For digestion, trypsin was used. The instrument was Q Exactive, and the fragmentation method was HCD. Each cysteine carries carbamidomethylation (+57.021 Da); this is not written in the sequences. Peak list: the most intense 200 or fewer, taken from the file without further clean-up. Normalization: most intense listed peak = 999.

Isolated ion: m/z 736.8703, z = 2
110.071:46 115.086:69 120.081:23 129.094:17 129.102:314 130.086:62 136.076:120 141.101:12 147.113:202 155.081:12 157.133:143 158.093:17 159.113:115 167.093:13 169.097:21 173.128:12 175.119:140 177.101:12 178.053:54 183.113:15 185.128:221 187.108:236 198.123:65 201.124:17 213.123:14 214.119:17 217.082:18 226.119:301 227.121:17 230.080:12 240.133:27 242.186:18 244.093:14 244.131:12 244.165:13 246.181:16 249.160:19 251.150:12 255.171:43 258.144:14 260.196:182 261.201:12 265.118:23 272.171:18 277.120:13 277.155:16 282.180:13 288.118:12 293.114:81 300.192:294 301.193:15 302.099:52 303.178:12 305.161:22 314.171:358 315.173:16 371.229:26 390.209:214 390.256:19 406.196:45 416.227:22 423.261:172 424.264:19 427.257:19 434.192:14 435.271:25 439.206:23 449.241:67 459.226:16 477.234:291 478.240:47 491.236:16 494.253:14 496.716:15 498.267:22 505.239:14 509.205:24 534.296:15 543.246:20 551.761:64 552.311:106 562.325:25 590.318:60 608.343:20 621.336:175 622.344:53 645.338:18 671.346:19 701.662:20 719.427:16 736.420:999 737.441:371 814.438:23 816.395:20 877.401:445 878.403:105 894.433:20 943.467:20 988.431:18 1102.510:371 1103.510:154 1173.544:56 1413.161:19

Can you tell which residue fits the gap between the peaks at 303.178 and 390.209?
Gap 87.031: serine (S), residue mass 87.032.

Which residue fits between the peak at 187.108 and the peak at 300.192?
The gap is 113.084, which matches leucine or isoleucine (L/I), residue mass 113.084.

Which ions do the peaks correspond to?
[(175.119, "y1+ +R"), (303.178, "y2+ +Q"), (390.209, "y3+ +S"), (505.239, "y4+ +N[Deamidated]"), (877.401, "y8+"), (439.206, "y8++"), (1102.510, "y10+ +PQ"), (551.761, "y10++"), (1173.544, "y11+ +A"), (187.108, "b2+ +SV"), (300.192, "b3+ +L"), (371.229, "b4+ +A"), (158.093, "y1-NH3+"), (988.431, "y9-NH3+"), (543.246, "y10-NH3++"), (169.097, "b2-H2O+"), (282.180, "b3-H2O+"), (159.113, "a2+"), (301.193, "b3+ isotope"), (878.403, "y8+ isotope"), (1103.510, "y10+ isotope")]

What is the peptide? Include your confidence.
SVLAPQPSTSN[Deamidated]SQR
Est. probability: 0.99

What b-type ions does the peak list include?
b2, b3 and b4.

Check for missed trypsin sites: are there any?
Zero missed sites.

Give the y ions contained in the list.
y1, y2, y3, y4, y8, y10 and y11.

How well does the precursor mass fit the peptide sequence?
The m/z should be 736.8706 in theory, so the error is -0.4 ppm.